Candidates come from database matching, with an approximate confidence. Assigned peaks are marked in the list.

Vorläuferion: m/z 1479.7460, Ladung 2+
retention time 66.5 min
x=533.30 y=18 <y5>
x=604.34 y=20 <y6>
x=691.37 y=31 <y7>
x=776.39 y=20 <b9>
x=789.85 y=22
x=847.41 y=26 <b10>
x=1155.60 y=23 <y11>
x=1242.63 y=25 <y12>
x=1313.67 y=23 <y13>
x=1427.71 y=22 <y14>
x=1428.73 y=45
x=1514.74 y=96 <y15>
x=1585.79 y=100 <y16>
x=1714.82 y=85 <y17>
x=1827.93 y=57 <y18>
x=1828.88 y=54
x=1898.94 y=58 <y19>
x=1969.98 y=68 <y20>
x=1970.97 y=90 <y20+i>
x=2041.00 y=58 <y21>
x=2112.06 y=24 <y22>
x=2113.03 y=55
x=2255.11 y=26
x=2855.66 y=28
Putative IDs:
  SGTISTSAAAAAAALEASNASSYLTSASSLAR, 99%
Elemental formula: C122H204N36O49
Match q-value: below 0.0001
Protein's organism: Homo sapiens
Measured neutral mass: 2957.477 Da
Residues the ladder does not order: S1-A9, S22-T25, S28-R32

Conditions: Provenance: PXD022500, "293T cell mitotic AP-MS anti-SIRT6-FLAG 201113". Organism(s): Homo sapiens. Experimental condition: strain: HEK293T; material: cells; treatment: paclitaxel (mitotic arrest); time: mitosis; medium: DMEM with 10% fetal bovine serum; extract: anti-FLAG immunoprecipitation, in-gel digest. Protease: trypsin. The mass spectrometer used was Q Exactive HF, with HCD as the fragmentation method.